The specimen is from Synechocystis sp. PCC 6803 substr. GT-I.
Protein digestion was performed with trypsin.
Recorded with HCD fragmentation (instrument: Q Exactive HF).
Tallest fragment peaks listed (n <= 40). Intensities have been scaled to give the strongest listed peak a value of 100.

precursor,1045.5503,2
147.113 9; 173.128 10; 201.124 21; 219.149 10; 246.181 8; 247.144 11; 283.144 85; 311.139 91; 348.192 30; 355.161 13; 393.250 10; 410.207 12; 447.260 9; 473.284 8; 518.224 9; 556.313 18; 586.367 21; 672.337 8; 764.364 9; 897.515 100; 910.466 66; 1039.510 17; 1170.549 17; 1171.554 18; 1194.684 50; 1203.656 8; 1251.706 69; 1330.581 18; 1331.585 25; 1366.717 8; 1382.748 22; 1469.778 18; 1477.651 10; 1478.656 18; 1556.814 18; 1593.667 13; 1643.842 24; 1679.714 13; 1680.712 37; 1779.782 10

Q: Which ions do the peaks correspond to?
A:
173.128  a2+
201.124  b2+
219.149  int. VF-CO
247.144  int. VF
348.192  b3+
447.260  b4+
473.284  y4+
586.367  y5+
897.515  y8+
1194.684  y11+
1251.706  y12+
1382.748  y13+
1469.778  y14+
1556.814  y15+
1643.842  y16+

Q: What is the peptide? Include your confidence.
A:
1) TVFVSSSMGPSIPVDINALR	0.99
Probable second peptide in the scan: YFVSDFC[+57.0215]MEPQEYFVK (2+, m/z 1044.96): y1+ 147.113, y2+ 246.181, b2+ 311.139, y3+ 393.250, b3+ 410.207, y4+ 556.313, y7+ 910.466, y8+ 1039.510, y9+ 1170.549, y10+ 1330.581, y11+ 1477.651, y13+ 1679.714